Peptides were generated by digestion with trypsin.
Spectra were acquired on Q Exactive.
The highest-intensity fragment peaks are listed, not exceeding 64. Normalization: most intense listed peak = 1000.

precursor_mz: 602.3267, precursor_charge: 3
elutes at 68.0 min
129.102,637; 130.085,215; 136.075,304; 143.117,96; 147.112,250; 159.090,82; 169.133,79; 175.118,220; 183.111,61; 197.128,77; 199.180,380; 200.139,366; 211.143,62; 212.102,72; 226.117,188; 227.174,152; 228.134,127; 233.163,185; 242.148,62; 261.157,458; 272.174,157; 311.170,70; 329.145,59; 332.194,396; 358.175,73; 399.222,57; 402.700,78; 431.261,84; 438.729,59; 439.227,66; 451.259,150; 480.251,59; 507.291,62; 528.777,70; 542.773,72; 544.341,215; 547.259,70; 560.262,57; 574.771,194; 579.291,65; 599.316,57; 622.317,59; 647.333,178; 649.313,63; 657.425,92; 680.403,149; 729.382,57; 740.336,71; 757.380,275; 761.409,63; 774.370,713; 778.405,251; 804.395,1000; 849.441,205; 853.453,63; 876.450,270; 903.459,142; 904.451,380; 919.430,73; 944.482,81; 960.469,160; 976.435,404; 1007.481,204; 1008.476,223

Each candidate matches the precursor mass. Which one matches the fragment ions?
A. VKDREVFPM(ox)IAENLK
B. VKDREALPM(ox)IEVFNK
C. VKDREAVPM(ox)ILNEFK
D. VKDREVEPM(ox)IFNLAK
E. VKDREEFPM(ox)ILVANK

Answer: E

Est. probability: 0.99
Fragment assignments: 129.102: y1-H2O+ | 130.085: y1-NH3+ | 147.112: y1+ | 211.143: b2-NH3+ | 261.157: y2+ | 332.194: y3+ | 431.261: y4+ | 451.259: y8++ | 544.341: y5+ | 574.771: b9++ | 622.317: b10-H2O++ | 657.425: y6+ | 729.382: a6+ | 757.380: b6+ | 853.453: y14++ | 876.450: a7+ | 904.451: b7+